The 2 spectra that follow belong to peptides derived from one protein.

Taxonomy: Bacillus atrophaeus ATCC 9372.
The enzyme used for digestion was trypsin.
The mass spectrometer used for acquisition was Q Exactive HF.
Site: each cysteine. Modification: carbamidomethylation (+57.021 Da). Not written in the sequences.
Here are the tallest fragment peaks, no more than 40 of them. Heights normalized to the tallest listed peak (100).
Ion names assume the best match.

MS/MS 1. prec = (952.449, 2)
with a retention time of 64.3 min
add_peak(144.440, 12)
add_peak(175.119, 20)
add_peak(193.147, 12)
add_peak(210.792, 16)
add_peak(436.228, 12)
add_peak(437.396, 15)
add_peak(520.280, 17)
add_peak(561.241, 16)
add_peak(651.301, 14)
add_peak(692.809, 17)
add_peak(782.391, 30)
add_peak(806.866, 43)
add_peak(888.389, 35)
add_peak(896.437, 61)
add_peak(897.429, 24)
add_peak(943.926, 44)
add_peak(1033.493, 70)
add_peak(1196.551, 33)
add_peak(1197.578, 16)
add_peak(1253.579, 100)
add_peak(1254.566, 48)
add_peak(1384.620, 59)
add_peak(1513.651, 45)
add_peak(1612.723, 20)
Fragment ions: 175.119 y1, 436.228 y3, 520.280 b4, 692.809 y11++, 782.391 y6, 806.866 y13++, 888.389 y14++, 896.437 y7, 943.926 precursor-NH3++, 1033.493 y8, 1196.551 y9, 1253.579 y10, 1384.620 y11, 1513.651 y12, 1612.723 y13
Top hit: KYVEMGYHNAQFNFR [99%]

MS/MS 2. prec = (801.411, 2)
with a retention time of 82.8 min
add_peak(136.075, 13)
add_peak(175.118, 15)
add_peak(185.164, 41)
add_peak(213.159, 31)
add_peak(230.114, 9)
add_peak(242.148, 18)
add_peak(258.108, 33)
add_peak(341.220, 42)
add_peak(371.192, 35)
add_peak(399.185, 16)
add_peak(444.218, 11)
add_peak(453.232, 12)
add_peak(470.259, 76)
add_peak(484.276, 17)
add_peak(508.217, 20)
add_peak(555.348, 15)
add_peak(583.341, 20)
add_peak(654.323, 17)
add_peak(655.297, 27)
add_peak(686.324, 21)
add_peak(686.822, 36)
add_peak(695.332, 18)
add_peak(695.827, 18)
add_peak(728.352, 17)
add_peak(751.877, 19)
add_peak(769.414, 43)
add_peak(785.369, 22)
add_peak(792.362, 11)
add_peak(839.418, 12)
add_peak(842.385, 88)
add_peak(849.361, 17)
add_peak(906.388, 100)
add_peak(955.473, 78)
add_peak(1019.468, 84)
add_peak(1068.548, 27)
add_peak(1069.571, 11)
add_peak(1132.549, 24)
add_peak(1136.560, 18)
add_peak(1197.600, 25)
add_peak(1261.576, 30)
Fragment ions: 175.118 y1, 185.164 a2, 213.159 b2, 230.114 int(QE-CO), 242.148 int(LQ), 258.108 int(QE), 341.220 b3, 371.192 int(LQE), 444.218 y4-CH4SO, 453.232 b4-NH3, 470.259 b4, 484.276 int(LQEI), 508.217 y4, 555.348 a5, 583.341 b5, 655.297 y5, 686.324 y12-H2O++, 686.822 y12-NH3++, 695.332 y12++, 695.827 y12++ iso1, 751.877 y13++, 785.369 y7-CH4SO, 842.385 y8-CH4SO, 849.361 y7, 906.388 y8, 955.473 y9-CH4SO, 1019.468 y9, 1132.549 y10, 1197.600 y11-CH4SO, 1261.576 y11
Top hit: VLQEILGGHFGEM[Oxidation]R [99%]

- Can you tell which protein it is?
  CotJC protein (BATR1942_10415, A0ABM5LYM1).

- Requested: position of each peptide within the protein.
  VLQEILGGHFGEMR (24-37), KYVEMGYHNAQFNFR (219-233).

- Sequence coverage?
  The sequence coverage is 29 of 285 residues, equal to 10%.